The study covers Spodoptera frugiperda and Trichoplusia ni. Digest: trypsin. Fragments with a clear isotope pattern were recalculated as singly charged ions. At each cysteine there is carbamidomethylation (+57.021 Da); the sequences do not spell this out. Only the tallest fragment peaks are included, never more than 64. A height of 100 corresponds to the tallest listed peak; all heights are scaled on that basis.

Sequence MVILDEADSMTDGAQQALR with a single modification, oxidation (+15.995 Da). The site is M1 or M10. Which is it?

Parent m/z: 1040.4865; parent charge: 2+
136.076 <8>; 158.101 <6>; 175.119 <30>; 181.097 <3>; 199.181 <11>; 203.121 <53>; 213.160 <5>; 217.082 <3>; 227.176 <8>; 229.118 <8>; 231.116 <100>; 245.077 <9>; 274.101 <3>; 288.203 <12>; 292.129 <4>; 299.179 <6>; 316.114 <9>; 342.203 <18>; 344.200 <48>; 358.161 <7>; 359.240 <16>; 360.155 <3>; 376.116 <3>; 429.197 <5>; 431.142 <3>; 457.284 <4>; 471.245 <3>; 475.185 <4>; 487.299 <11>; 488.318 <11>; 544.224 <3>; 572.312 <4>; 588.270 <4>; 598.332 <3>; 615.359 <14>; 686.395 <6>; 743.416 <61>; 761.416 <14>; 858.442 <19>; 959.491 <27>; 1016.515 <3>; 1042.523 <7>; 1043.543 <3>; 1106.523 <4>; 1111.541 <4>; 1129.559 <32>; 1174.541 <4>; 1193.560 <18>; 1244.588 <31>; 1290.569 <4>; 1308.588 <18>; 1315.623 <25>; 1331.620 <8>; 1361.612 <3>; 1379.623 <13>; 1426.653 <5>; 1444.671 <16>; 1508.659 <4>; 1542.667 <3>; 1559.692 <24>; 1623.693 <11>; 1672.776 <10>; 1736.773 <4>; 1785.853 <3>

The ions b2 at 231.116, b3 at 344.200 and y11 at 1193.560 fit M10 and not M1. M10 bears the modification, and the peptide is MVILDEADSM(ox)TDGAQQALR.

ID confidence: 99%
Peak labels:
y1: 175.12
internal IL-CO: 199.18
a2: 203.12
internal VI: 213.16
internal TD: 217.08
internal IL: 227.18
internal LD: 229.12
b2: 231.12
internal DE: 245.08
internal ADS: 274.10
y2: 288.20
internal DEA: 316.11
internal ILD: 342.20
b3: 344.20
internal LDE: 358.16
y3: 359.24
internal LDEA: 429.20
internal DEAD: 431.14
b4: 457.28
y9-H2O++: 471.25
y4: 487.30
b5: 572.31
y5-NH3: 598.33
y5: 615.36
y6: 686.40
y7: 743.42
y8: 858.44
y9: 959.49
y10-CH4SO: 1042.52
y10: 1106.52
y11-CH4SO: 1129.56
y11: 1193.56
y12-CH4SO: 1244.59
y12-H2O: 1290.57
y12: 1308.59
y13-CH4SO: 1315.62
y13-H2O: 1361.61
y13: 1379.62
y14-CH4SO: 1444.67
y14: 1508.66
y15-CH4SO: 1559.69
y15: 1623.69
y16-CH4SO: 1672.78
y16: 1736.77
y17-CH4SO: 1785.85